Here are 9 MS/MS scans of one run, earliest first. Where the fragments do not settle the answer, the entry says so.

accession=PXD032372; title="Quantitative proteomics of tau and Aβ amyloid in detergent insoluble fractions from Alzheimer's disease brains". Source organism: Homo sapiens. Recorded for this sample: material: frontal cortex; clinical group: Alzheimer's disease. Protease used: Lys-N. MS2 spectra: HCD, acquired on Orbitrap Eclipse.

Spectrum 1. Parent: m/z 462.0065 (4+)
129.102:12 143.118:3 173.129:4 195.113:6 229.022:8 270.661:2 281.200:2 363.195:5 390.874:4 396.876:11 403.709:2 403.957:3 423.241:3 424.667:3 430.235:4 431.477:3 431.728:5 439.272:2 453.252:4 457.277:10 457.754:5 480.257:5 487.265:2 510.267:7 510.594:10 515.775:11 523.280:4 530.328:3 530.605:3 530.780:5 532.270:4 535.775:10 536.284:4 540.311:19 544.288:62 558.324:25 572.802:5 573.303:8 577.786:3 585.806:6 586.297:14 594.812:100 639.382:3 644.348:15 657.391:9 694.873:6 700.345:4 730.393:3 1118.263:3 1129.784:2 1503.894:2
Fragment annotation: 423.241 (y_8++), 487.265 (y_9++ +Q), 515.775 (y_10++ +G), 544.288 (y_11++ +G), 363.195 (y_11+++), 594.812 (y_12++ +T), 396.876 (y_12+++), 644.348 (y_13++ +V), 694.873 (y_14++ +T), 730.393 (y_15++ +A), 457.277 (b_5), 558.324 (b_6 +T), 657.391 (b_7 +V), 700.345 (y_7-NH3), 535.775 (y_11-NH3++), 585.806 (y_12-H2O++), 586.297 (y_12-NH3++), 281.200 (b_3-H2O), 439.272 (b_5-H2O), 540.311 (b_6-H2O), 270.661 (b_6-H2O++), 639.382 (b_7-H2O), 530.328 (a_6), 457.754 (precursor-NH3++++)
Peptide: KGLSATVTGGQKGRGSRGQ
Confidence in the match: 90%
Other possibilities: none
Mods: none | Formula: C74H133N29O26 | Theoretical neutral mass: 1843.9977 Da | Error: -0.4 ppm | Share of listed intensity explained: 72% | Peptide ends: one end was not made by the enzyme

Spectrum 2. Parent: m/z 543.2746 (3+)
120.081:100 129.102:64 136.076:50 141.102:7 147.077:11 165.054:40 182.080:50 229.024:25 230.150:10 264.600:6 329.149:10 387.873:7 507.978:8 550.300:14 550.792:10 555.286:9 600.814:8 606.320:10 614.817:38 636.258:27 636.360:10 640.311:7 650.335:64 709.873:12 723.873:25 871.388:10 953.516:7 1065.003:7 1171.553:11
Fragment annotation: 182.080 (y_1 +Y), 329.149 (y_2 +F), 230.150 (b_2 +KT), 550.300 (b_10++), 614.817 (b_11++ +E), 650.335 (b_12++ +A), 723.873 (b_13++ +F), 120.081 (immonium F), 136.076 (immonium Y)
Peptide: KTKANN(deam)RVADEAFY
Confidence in the match: 45%
Other possibilities: KTKAN(deam)NRVADEAFY 40%; another sequence or form 15%
The site of the modification is ambiguous.

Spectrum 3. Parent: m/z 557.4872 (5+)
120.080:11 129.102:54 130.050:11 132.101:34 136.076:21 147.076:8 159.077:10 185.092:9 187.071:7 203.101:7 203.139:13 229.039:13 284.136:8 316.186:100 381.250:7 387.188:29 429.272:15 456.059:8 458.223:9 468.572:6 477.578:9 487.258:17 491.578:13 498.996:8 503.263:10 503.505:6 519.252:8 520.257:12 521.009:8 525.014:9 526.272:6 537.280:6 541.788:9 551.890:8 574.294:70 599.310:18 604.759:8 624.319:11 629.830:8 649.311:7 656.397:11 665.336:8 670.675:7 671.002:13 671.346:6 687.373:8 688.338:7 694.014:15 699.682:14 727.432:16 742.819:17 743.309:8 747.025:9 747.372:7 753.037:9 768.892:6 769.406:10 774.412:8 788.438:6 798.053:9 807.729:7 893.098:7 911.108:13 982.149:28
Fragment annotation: 203.101 (y_2 +SP), 487.258 (y_4 +QR), 574.294 (y_5 +S), 687.373 (y_6 +L), 774.412 (y_7 +S), 768.892 (y_14++), 519.252 (b_4), 788.438 (b_7 +LGV), 624.319 (b_11++), 599.310 (b_16+++), 670.675 (b_18+++ +VD), 699.682 (b_19+++ +S), 185.092 (y_2-H2O), 671.346 (b_6-H2O), 120.080 (immonium F)
Peptide: KFQDLGVKN(deam)SEPSARHVDSLSQRSP
Confidence in the match: 80%
Other possibilities: another sequence or form 20%

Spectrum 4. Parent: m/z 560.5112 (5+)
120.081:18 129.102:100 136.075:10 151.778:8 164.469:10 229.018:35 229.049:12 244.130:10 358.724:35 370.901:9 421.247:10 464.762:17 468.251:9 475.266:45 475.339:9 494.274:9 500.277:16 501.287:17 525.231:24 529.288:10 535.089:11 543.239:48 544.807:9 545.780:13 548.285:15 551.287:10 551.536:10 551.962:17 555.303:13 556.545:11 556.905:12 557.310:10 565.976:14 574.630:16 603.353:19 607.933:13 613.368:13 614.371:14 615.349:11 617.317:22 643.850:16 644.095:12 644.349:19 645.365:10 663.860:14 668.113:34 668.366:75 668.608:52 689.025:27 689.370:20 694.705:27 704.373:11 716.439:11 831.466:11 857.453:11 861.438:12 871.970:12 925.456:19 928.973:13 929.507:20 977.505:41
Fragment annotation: 475.266 (y_4), 603.353 (y_5 +K), 716.439 (y_6 +L), 358.724 (y_6++), 831.466 (y_7 +D), 464.762 (y_8++ +P), 500.277 (y_9++ +A), 468.251 (y_13+++), 871.970 (y_16++ +RLA), 694.705 (b_20+++), 556.905 (precursor-NH3^5)
Peptide: KPSSTTPRLSRLATNTSAPDLKNVRS at M+1
Confidence in the match: 90%
Other possibilities: none
Mods: none | Formula: C117H205N39O40 | Theoretical neutral mass: 2796.5206 Da | Share of listed intensity explained: 18%

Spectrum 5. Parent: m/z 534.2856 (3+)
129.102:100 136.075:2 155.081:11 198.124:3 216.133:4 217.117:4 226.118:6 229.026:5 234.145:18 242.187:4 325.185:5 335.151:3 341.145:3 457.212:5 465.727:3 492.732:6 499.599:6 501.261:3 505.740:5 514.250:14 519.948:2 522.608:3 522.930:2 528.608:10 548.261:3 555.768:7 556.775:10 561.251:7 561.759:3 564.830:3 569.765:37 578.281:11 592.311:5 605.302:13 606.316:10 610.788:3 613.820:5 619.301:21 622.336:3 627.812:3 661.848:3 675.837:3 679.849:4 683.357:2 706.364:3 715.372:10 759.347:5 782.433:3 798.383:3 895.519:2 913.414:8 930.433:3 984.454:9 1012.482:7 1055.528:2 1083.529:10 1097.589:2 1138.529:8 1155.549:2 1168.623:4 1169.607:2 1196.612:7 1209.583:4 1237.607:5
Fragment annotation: 234.145 (y_2 +KS), 564.830 (y_10++), 622.336 (y_11++ +D), 679.849 (y_12++ +D), 715.372 (y_13++ +A), 930.433 (b_8), 465.727 (b_8++), 514.250 (b_9++ +P), 1155.549 (b_10 +Q), 578.281 (b_10++), 627.812 (b_11++ +V), 216.133 (y_2-H2O), 217.117 (y_2-NH3), 613.820 (y_11-NH3++), 706.364 (y_13-H2O++), 226.118 (b_2-NH3), 341.145 (b_3-NH3), 335.151 (b_6-NH3++), 913.414 (b_8-NH3), 457.212 (b_8-NH3++), 505.740 (b_9-NH3++), 1138.529 (b_10-NH3), 569.765 (b_10-NH3++), 1237.607 (b_11-NH3), 619.301 (b_11-NH3++), 675.837 (b_12-NH3++), 528.608 (precursor-NH3+++), 242.187 (int. IK), 325.185 (int. PQV)
Peptide: (carb)-KADDGRPFPQVIKS
Confidence in the match: 85%
Other possibilities: another sequence or form 15%
Mods: carbamylation on the N-terminus | Formula: C70H113N21O22 | Theoretical neutral mass: 1599.8369 Da | Error: -1.2 ppm | Share of listed intensity explained: 44%

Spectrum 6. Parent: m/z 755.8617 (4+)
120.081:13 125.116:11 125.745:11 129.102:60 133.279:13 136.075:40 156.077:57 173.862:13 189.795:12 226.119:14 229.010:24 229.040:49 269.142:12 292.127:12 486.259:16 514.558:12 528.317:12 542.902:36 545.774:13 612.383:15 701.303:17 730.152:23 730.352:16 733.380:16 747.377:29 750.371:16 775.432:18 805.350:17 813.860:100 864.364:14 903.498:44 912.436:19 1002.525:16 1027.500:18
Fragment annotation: 156.077 (y_1 +H), 912.436 (y_8), 1027.500 (y_9 +N(deam)), 701.303 (y_13++), 813.860 (y_15++ +PQ), 542.902 (y_15+++), 864.364 (y_16++ +T), 612.383 (b_5), 775.432 (b_6 +Y), 903.498 (b_7 +Q), 805.350 (y_15-NH3++), 226.119 (int. PQ), 292.127 (int. YQ), 136.075 (immonium Y)
Peptide: KILQEYQVQYTPQGDSDN(deam)GKENQTVH
Confidence in the match: 65%
Other possibilities: KILQEYQVQYTPQGDSDNGKEN(deam)QTVH 10%; another sequence or form 25%
The site of the modification is ambiguous.

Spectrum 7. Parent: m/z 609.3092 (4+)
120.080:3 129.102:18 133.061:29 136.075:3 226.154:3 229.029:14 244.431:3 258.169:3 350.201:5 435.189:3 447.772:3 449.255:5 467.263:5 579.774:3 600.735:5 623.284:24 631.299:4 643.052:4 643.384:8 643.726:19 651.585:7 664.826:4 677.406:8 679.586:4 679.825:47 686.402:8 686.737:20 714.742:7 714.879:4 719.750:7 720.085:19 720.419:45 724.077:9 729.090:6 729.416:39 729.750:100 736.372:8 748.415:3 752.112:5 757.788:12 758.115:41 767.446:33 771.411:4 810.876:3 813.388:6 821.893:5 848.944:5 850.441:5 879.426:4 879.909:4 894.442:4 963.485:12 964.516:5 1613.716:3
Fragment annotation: 350.201 (y_6++), 579.774 (y_10++), 623.284 (y_11++ +S), 679.825 (y_12++ +L), 736.372 (y_13++ +I), 821.893 (y_15++ +GN), 879.426 (y_16++ +N(deam)), 467.263 (b_5), 677.406 (b_7 +PL), 963.485 (b_10 +N(deam)GN), 894.442 (y_8-NH3), 813.388 (y_15-NH3++), 449.255 (b_5-H2O)
Peptide: KGPSPPLN(deam)GNILSC(cam)SPDRRSPSP
Confidence in the match: 85%
Other possibilities: KGPSPPLNGN(deam)ILSC(cam)SPDRRSPSP 5%
Mods: deamidation on N8 and carbamidomethylation on C14 | Formula: C102H168N32O35S | Theoretical neutral mass: 2433.2071 Da | Error: +0.3 ppm | Share of listed intensity explained: 21%

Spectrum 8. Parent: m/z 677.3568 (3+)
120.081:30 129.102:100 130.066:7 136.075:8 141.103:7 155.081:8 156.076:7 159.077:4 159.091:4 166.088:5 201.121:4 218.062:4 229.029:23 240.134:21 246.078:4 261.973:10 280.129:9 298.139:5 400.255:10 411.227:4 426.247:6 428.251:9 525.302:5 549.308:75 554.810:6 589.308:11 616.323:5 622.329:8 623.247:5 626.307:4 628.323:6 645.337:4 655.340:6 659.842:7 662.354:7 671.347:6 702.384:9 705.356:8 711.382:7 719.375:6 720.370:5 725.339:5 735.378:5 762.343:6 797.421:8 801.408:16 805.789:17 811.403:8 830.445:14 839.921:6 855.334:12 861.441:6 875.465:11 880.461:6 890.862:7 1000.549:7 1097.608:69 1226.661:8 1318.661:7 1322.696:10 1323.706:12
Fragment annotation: 166.088 (y_1 +F), 280.129 (y_2 +N), 240.134 (y_4++ +AK), 705.356 (y_6 +PE), 616.323 (y_10++), 1318.661 (y_11 +S), 659.842 (y_11++), 801.408 (y_13++ +PW), 428.251 (b_4), 525.302 (b_5 +P), 711.382 (b_6 +W), 875.465 (b_15++), 298.139 (b_3-NH3), 411.227 (b_4-NH3), 400.255 (a_4), 671.347 (precursor-NH3+++), 120.081 (immonium F), 159.091 (immonium W)
Peptide: KGEIPWSQELRPEAKNF at M+1
Confidence in the match: 99%
Other possibilities: none
Mods: none | Formula: C92H141N25O27 | Theoretical neutral mass: 2028.0429 Da | Share of listed intensity explained: 23%

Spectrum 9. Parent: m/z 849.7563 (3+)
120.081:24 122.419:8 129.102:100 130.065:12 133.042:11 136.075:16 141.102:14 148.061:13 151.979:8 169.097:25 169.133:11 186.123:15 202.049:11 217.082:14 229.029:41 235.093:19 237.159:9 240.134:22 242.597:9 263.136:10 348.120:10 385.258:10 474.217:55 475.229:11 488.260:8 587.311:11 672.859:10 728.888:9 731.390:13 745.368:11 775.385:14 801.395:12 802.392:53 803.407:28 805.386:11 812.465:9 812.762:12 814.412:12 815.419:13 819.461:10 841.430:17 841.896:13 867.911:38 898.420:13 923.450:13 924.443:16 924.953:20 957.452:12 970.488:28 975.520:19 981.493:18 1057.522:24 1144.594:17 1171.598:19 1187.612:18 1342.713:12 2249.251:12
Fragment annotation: 148.061 (y_1 +E), 235.093 (y_2 +S), 474.217 (y_5 +PAA), 587.311 (y_6 +I), 186.123 (b_1 +(cam)-K), 385.258 (b_3 +AK), 672.859 (b_12++), 867.911 (b_15++ +DC(cam)D), 924.443 (b_16++ +I), 217.082 (y_2-H2O), 240.134 (b_2-NH3), 120.081 (b_2-H2O++), 814.412 (b_7-NH3), 801.395 (b_14-H2O++), 133.042 (immonium C(cam)), 136.075 (immonium Y), 815.419 (b_7-NH3 isotope)
Peptide: (cam)-KAKPYEGSILEADC(cam)DILIPAASE
Confidence in the match: 30%
Other possibilities: another sequence or form 70%